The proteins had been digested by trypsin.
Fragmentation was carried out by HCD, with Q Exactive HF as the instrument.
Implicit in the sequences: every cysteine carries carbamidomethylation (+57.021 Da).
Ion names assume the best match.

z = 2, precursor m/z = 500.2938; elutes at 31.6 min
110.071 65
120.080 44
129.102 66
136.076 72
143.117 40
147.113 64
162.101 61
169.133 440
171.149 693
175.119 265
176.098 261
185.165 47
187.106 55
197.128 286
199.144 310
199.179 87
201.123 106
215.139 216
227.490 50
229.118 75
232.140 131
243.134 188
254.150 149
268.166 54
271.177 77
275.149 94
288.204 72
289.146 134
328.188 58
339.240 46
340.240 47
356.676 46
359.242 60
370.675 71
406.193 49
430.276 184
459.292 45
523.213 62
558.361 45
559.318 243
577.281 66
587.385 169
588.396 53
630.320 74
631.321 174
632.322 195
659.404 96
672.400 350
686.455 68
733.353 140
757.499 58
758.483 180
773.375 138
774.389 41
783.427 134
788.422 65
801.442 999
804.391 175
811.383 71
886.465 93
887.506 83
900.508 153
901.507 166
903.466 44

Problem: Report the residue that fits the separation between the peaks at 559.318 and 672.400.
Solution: Observed 113.082, residue mass 113.084, matched to leucine or isoleucine (L/I).

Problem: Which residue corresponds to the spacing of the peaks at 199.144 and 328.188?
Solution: A residue mass of 129.043, that of glutamate (E), matches the observed gap of 129.044.

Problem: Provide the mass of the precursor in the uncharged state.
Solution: Take the m/z, subtract 1.00728, multiply what remains by 2, and you get 998.573 Da.

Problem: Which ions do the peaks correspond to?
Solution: 175.119 -> y(1) +R, 288.204 -> y(2) +I, 359.242 -> y(3) +A, 430.276 -> y(4) +A, 559.318 -> y(5) +E, 672.400 -> y(6) +L, 801.442 -> y(7) +E, 900.508 -> y(8) +V, 199.144 -> b(2) +VV, 328.188 -> b(3) +E, 271.177 -> y(2)-17, 783.427 -> y(7)-18, 171.149 -> a(2), 201.123 -> int(VE-28), 215.139 -> int(EL-28), 229.118 -> int(VE), 243.134 -> int(EL), 901.507 -> y(8) 13C

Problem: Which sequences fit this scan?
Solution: VVELEAAIR (firm, 99%)

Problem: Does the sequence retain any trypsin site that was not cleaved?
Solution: No.